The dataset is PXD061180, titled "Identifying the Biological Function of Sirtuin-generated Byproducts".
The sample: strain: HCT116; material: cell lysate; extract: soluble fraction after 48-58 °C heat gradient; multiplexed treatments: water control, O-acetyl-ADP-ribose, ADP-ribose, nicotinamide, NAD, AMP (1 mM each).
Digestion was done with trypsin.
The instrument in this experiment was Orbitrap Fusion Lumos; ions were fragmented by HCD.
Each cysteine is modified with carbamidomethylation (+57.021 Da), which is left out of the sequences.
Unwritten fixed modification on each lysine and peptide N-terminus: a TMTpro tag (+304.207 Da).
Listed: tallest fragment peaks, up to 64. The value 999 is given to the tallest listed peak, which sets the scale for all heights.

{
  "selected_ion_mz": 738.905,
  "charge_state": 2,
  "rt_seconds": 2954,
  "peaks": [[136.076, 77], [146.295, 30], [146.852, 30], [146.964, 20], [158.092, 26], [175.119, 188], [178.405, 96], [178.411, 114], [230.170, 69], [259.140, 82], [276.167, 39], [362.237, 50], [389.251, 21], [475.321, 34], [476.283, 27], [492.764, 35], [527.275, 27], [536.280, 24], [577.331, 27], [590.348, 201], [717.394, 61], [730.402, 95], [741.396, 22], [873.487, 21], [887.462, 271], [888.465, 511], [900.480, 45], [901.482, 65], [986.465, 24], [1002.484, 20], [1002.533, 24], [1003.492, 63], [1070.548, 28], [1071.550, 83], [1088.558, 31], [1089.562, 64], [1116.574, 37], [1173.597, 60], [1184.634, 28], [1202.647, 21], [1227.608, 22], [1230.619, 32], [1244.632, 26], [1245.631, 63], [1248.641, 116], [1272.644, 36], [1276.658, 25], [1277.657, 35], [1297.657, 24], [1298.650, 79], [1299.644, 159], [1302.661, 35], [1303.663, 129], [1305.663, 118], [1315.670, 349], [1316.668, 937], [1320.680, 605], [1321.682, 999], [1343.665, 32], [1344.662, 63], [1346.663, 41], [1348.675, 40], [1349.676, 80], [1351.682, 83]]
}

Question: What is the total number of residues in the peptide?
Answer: It has 10 residues.

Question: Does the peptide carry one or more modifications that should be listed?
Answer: No reportable modification.

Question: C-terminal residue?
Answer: That is arginine (R).

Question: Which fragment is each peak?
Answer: 175.119 (y(1)) | 276.167 (y(2)) | 389.251 (y(3)) | 476.283 (y(4)) | 577.331 (y(5)) | 887.462 (y(7)) | 1002.484 (y(8)) | 362.237 (b(1)) | 475.321 (b(2)) | 590.348 (b(3)) | 900.480 (b(5)) | 1088.558 (b(7)) | 158.092 (y(1)-NH3) | 259.140 (y(2)-NH3) | 1070.548 (b(7)-H2O) | 136.076 (imm. Y)

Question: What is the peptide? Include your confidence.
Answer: GIDFYTSITR
Conf.: secure
Alternative assignments: none in contention